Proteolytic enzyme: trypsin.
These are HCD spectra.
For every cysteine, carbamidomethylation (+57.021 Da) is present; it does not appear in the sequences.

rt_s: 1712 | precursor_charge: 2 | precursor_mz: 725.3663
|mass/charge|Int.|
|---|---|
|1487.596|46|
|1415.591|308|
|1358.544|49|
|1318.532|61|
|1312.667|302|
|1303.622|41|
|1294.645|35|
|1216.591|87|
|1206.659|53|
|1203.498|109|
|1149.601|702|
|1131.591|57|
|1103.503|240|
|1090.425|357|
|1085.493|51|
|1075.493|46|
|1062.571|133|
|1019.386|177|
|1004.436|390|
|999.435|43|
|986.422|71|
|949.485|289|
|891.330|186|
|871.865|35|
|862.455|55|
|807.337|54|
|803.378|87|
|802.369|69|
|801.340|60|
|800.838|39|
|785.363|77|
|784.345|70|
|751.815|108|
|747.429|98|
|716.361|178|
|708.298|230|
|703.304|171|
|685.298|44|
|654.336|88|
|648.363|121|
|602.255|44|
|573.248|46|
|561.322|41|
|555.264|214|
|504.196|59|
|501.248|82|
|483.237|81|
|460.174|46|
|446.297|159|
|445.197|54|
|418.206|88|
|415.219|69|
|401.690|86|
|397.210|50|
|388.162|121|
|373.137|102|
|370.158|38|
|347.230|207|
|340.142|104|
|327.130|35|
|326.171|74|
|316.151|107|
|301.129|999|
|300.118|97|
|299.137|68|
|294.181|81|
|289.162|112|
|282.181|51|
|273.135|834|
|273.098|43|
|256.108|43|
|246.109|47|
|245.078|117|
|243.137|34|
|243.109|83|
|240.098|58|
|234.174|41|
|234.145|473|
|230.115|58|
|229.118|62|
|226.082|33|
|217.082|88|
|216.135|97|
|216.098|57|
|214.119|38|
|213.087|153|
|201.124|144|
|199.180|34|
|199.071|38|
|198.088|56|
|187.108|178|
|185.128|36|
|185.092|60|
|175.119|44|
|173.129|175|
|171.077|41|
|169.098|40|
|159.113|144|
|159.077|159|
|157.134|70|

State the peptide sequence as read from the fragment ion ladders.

The uncharged mass of the precursor at m/z 725.3663 (2+) is 1448.718 Da.

y ions, from the C-terminus, starting at water plus a proton (19.018):
y2 234.145: +215.127 = possibly K + S (order not shown)
y3 347.230: +113.085 = L/I
y4 446.297: +99.067 = V
y5 561.322: +115.025 = D
y6 648.363: +87.041 = S
y7 747.429: +99.066 = V
y8 862.455: +115.026 = D
y9 949.485: +87.030 = S
y10 1062.571: +113.086 = L/I
y11 1149.601: +87.030 = S
y12 1312.667: +163.066 = Y
How far from the last y ion to MH+? 137.06 = H

b series, reading in from the N-terminus, initial value a proton (1.007):
b2 301.129: +300.122 = possibly H + Y, or N + W (order not shown)
b3 388.162: +87.033 = S
b4 501.248: +113.086 = L/I
b6 703.304: +202.056 = possibly D + S (order not shown)
b7 802.369: +99.065 = V
b9 1004.436: +202.067 = possibly A + M, or D + S (order not shown)
b10 1103.503: +99.067 = V
b11 1216.591: +113.088 = L/I
b12 1303.622: +87.031 = S
From the last b ion to the whole peptide (MH+ - H2O): 128.09 = K

So the match is HYSISDVSDVLSK, and its mass works out to 1448.715 Da. Note that the steps do not separate L from I.

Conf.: 99%
Marked peaks:
301.129,b2
273.135,a2
1149.601,y11
234.145,y2
1004.436,b9
1312.667,y12
949.485,y9
1103.503,b10
347.230,y3
187.108,int. VS
716.361,precursor-H2O²⁺
173.129,int. SI-CO
703.304,b6
446.297,y4
201.124,int. SI
159.113,int. VS-CO
1062.571,y10
388.162,b3
648.363,y6
316.151,int. ISD
747.429,y7
216.135,y2-H2O
1216.591,b11
401.690,b7²⁺
501.248,b4
483.237,b4-H2O
986.422,b9-H2O
802.369,b7
415.219,int. ISDV
1131.591,y11-H2O
862.455,y8
1085.493,b10-H2O
685.298,b6-H2O
1303.622,b12
561.322,y5
169.098,int. VS-H2O
1294.645,y12-H2O